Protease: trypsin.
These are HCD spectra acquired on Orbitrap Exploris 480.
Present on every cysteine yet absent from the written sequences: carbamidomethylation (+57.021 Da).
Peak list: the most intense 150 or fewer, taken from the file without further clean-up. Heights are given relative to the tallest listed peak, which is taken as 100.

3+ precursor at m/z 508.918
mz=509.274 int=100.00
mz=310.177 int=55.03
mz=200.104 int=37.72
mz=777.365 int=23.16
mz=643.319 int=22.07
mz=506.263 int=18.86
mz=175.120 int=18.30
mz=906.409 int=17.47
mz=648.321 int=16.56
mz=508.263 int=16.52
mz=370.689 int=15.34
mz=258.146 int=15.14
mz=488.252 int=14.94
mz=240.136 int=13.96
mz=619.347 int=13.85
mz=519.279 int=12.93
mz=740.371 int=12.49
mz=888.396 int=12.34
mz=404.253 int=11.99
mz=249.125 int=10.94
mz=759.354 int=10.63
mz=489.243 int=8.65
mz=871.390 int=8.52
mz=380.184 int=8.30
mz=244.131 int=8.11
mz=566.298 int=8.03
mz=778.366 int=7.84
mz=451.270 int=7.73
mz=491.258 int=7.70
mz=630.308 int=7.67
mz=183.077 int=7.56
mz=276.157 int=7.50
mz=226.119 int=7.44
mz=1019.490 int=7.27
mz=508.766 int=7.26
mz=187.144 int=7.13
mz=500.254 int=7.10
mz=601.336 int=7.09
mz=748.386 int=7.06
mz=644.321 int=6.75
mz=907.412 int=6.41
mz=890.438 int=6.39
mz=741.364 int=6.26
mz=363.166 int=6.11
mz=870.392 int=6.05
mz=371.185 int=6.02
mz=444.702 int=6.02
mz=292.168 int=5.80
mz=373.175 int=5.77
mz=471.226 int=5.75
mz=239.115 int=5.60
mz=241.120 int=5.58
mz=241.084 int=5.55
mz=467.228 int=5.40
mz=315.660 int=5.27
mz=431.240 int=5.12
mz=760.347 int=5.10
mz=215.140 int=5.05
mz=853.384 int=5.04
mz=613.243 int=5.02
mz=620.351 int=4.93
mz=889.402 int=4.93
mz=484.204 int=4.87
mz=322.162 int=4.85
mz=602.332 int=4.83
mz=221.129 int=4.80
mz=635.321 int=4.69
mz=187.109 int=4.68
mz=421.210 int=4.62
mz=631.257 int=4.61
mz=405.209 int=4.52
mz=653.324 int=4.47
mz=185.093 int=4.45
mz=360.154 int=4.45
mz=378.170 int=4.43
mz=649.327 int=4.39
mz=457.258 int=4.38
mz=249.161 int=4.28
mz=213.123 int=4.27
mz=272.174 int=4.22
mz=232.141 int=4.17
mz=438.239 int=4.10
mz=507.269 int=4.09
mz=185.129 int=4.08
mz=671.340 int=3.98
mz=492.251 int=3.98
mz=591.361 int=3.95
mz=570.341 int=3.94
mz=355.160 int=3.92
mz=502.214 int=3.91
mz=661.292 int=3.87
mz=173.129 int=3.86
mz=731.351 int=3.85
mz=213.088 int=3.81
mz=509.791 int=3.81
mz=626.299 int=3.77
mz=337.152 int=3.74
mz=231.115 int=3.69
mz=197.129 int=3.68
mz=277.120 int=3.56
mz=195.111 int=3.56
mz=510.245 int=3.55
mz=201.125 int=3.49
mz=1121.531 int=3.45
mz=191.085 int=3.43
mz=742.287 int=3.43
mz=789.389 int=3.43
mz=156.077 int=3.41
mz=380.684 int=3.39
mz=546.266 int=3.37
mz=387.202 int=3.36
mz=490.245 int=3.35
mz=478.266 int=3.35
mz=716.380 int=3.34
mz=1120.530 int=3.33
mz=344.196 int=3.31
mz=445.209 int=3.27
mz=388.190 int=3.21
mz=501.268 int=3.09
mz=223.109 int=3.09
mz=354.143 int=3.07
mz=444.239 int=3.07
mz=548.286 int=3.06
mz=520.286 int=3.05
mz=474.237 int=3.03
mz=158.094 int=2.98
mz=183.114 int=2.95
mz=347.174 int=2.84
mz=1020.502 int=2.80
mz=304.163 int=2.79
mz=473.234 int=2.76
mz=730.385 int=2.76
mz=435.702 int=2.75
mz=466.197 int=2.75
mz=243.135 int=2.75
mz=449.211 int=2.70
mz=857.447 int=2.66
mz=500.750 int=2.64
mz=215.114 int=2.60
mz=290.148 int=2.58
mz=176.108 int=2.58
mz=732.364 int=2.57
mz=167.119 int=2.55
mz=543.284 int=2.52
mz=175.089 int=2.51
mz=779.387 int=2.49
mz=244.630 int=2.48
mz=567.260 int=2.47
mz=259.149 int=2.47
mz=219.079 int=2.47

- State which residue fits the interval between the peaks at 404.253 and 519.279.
  gap=115.026; residue=aspartate (D); residue mass=115.027

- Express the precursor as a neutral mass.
  By the relation M = (m/z − 1.00728) × 3, M is 1523.732 Da.

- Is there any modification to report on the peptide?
  Modifications to report: none.

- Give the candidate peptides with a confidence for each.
  KEFTLEEEDKEK (confidence 0.99)

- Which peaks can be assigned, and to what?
  internal TL-CO 187.144, internal TL-H2O 197.129, internal TL 215.140, internal FT-CO 221.129, internal FT-H2O 231.115, b2-H2O 240.136, b2-NH3 241.120, internal LE 243.135, internal DK 244.131, internal FT 249.125, b2 258.146, b2 iso1 259.149, y2 276.157, internal EF 277.120, b5^2+ 310.177, y5-H2O^2+ 315.660, internal EDK-H2O 355.160, internal EFT-H2O 360.154, internal EDK 373.175, internal EFT 378.170, y6-H2O^2+ 380.184, y6-H2O^2+ iso1 380.684, b3-H2O 387.202, b3-NH3 388.190, y3 404.253, y7-H2O^2+ 444.702, a4 478.266, b4-H2O 488.252, y4-H2O 501.268, internal EEDK 502.214, b4 506.263, b4 iso1 507.269, y4 519.279, y4 iso1 520.286, b5-H2O 601.336, b5 619.347, b5 iso1 620.351, y5-H2O 630.308, y5 648.321, y5 iso1 649.327, b6-H2O 730.385, b6 748.386, y6-H2O 759.354, y6 777.365, y6 iso1 778.366, y7-H2O 888.396, y7-H2O iso1 889.402, y7 906.409, y7 iso1 907.412, y8 1019.490, y8 iso1 1020.502

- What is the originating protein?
  Troponin I (692734, Q5FYZ4), residues 193 to 204.

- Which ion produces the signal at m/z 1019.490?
  Identity of m/z 1019.490: y8 - the last 8 residues (LEEEDKEK), charge 1+.

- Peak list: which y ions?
  y2, y3, y4, y5, y6, y7 and y8.

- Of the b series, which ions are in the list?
  b2, b4, b5 and b6.